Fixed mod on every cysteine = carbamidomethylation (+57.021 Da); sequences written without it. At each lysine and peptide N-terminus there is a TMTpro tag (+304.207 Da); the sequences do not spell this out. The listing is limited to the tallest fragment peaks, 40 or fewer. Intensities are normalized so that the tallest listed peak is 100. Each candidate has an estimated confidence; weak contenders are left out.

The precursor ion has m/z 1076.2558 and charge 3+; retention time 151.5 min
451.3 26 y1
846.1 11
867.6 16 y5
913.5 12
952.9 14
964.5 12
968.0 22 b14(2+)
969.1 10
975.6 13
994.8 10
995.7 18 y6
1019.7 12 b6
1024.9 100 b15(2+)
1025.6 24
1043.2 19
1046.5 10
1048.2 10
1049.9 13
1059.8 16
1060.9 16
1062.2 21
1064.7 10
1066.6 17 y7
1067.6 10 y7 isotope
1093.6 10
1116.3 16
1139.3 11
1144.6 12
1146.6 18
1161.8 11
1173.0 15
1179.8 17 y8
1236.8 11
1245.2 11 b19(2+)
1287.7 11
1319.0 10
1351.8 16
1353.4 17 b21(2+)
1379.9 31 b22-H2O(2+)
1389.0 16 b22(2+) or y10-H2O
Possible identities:
#1 LLCSQLQVADFLQNILAQEDTAK [probable]
Modifications: only the fixed ones | Theoretical neutral mass: 3225.7564 Da | Explained intensity: 46% | Backbone bonds with an ion: 9 of 22 | Precursor neutral mass: 3225.746 Da | Order taken from the database: L1-L6, Q7-N14, D20-T21

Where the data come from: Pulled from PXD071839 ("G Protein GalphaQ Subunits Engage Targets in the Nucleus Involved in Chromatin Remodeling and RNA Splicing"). Species sampled: Homo sapiens. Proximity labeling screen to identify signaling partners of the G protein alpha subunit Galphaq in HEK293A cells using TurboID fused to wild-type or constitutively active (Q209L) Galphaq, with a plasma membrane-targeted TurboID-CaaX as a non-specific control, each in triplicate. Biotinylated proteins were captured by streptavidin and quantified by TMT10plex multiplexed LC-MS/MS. Recorded for this sample: strain: HEK293A; material: cells; extract: streptavidin pulldown of biotinylated proteins; multiplexed conditions: Galphaq(Q209L)-TurboID, Galphaq(wild type)-TurboID, TurboID-CaaX control. Protein cleavage by trypsin. Instrument and fragmentation method: Orbitrap Fusion, CID. Fragment masses are of low resolution, good to about 0.5 m/z.